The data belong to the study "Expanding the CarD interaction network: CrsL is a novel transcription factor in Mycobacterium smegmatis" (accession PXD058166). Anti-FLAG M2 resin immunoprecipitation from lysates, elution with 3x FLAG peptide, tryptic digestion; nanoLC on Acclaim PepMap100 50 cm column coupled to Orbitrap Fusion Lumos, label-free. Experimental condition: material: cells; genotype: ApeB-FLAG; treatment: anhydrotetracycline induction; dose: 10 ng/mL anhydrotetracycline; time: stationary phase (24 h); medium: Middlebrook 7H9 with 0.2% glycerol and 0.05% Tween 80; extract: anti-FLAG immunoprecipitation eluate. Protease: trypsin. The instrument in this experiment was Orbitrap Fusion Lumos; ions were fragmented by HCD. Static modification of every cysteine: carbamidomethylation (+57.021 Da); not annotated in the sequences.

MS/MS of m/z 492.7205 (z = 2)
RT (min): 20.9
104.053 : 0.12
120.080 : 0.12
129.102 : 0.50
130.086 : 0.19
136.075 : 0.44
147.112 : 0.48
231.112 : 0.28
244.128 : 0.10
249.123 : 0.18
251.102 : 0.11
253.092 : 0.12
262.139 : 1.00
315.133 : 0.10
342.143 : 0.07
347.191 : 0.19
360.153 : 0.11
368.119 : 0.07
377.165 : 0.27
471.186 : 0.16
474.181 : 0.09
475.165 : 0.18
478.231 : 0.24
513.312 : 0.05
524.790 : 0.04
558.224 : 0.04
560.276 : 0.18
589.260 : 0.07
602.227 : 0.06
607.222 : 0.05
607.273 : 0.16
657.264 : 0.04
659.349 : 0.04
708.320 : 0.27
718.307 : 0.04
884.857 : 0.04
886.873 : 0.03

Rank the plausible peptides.
EFTEMAEK
Estimated probability: 99%
Not ruled out: none in contention

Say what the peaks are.
  104.053 immonium M
  120.080 immonium F
  129.102 y1-H2O+
  130.086 y1-NH3+
  147.112 y1+
  249.123 a2+
  347.191 y3+
  360.153 b3-H2O+
  478.231 y4+
  589.260 y5-H2O+
  607.273 y5+
  708.320 y6+

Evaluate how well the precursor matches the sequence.
The theoretical m/z is 492.7208, which gives an error of -0.6 ppm.

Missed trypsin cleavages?
None were missed.

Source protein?
Sodium/proline symporter (putP, A0R311), residues 489 to 496.

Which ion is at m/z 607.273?
The peak at m/z 607.273 is assigned to y5+, which represents the last 5 residues (EMAEK), charge 1+.